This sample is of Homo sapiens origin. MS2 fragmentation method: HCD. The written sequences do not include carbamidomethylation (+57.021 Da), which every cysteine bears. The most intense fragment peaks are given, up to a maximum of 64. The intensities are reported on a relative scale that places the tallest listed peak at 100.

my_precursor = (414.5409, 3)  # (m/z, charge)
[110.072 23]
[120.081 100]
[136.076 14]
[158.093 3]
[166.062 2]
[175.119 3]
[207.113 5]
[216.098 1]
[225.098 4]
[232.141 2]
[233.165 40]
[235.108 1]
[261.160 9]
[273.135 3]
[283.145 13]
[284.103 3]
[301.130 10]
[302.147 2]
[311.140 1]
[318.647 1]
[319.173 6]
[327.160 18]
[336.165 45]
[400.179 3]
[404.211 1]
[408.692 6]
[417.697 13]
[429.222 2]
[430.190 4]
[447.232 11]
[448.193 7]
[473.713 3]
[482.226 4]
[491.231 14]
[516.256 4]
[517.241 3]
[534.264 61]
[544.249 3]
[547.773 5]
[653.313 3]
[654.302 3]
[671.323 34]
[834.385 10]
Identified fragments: 175.119: y1 | 232.141: y2 | 319.173: y3 | 447.232: y4 | 534.264: y5 | 671.323: y6 | 336.165: y6^2+ | 834.385: y7 | 417.697: y7^2+ | 491.231: y8^2+ | 547.773: y9^2+ | 261.160: b2 | 158.093: y1-NH3 | 302.147: y3-NH3 | 429.222: y4-H2O | 516.256: y5-H2O | 517.241: y5-NH3 | 653.313: y6-H2O | 654.302: y6-NH3 | 327.160: y6-H2O^2+ | 408.692: y7-H2O^2+ | 482.226: y8-H2O^2+ | 233.165: a2 | 216.098: internal SQ | 225.098: internal HS | 273.135: internal YH-CO | 283.145: internal FY-CO | 301.130: internal YH | 311.140: internal FY | 110.072: imm H | 120.081: imm F | 136.076: imm Y
Putative peptide: FLFYHSQSGR (prob. 0.99)
Precursor error: +1.6 ppm
Matched intensity: 93%
Protein's organism: Homo sapiens
Precursor neutral mass: 1240.601 Da
Order taken from the database: none